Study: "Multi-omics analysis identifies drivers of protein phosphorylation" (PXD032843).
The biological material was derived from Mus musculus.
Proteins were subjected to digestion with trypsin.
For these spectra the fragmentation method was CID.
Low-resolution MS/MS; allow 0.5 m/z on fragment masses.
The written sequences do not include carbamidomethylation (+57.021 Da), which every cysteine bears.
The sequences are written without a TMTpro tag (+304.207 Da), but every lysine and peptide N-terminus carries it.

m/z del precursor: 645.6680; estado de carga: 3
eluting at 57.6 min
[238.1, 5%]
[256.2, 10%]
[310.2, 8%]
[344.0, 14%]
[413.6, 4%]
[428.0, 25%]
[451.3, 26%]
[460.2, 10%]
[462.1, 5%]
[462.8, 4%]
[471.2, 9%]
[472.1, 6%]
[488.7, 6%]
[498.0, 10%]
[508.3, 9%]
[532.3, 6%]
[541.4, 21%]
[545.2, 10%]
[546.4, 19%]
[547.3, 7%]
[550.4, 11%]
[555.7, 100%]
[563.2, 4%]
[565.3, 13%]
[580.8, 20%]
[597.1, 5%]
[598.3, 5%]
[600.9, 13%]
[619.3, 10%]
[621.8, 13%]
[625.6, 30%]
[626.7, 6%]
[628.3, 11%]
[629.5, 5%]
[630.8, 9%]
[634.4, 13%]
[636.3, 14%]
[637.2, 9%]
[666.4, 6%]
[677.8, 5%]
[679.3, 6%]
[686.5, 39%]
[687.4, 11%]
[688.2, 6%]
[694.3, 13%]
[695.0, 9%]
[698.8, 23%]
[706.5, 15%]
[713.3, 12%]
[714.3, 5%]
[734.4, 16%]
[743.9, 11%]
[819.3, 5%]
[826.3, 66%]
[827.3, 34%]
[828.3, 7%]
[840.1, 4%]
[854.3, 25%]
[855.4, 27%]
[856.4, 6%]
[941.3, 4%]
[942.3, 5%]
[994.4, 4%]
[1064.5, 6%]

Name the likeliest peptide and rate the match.
  S(ph)LQLPASPAPEPSTR: 0.99

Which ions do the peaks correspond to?
y8²⁺	428.0
y4	460.2
y9²⁺	471.2
b7-H2O²⁺	532.3
b7²⁺	541.4
y11²⁺	555.7
b8-H2O²⁺	580.8
b9²⁺	625.6
y6	686.5
y6 isotope	687.4
b3	713.3
b3 isotope	714.3
b4	826.3
b4 isotope	827.3
y8	854.3
y9	941.3
b6	994.4

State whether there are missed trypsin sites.
None were missed.

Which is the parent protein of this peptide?
Pleckstrin homology domain-containing family A member 6 (Plekha6, Q7TQG1), residues 967 to 981.

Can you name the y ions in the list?
y4, y6, y8, y9 and y11.

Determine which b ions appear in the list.
b3, b4, b6, b7 and b9.